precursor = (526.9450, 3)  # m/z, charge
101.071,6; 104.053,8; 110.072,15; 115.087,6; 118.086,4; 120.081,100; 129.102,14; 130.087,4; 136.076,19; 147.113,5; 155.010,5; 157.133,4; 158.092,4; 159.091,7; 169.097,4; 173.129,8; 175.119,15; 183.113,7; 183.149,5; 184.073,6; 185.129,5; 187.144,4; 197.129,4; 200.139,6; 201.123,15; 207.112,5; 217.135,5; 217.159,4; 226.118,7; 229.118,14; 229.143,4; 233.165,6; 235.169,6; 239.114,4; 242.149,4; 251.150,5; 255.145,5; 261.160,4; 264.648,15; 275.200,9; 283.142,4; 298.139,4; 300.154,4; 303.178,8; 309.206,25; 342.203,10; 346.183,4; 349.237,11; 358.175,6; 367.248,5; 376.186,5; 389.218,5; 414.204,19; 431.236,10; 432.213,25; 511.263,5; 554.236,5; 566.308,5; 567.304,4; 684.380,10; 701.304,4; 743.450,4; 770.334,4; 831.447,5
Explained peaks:
y1	175.12
y3	303.18
y4	431.24
y5++	264.65
y7	684.38
y8	831.45
b2	229.12
b3	376.19
y1-NH3	158.09
y5-NH3	511.26
b3-H2O	358.18
a2	201.12
internal VP	197.13
internal PQ	226.12
internal FL-CO	233.17
internal LQ	242.15
internal FL	261.16
internal PQG	283.14
internal FLQ	389.22
Imm-Q	101.07
Imm-M	104.05
Imm-F	120.08
Match: EVFLQMFGVPQGAR
Assignment confidence: fairly high
Alternatives: nothing close
Modifications: none; Theoretical neutral mass: 1577.8024 Da; Intensity explained: 46%; Taxon: Neurospora crassa

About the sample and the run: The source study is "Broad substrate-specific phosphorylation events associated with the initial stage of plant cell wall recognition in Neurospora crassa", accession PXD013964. The specimen is from Neurospora crassa. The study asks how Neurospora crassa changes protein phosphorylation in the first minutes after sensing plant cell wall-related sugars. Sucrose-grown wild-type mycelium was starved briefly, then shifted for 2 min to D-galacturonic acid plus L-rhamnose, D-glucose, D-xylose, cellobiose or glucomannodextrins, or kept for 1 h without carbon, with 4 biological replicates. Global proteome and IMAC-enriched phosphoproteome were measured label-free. Sample details: strain: FGSC 2489; genotype: wild type; medium: Vogel's salts, pre-grown on 2% sucrose; treatment: glucomannodextrins; dose: 2 mM; time: 2 minute. Digestion enzyme: trypsin. The peptides were measured on Q Exactive.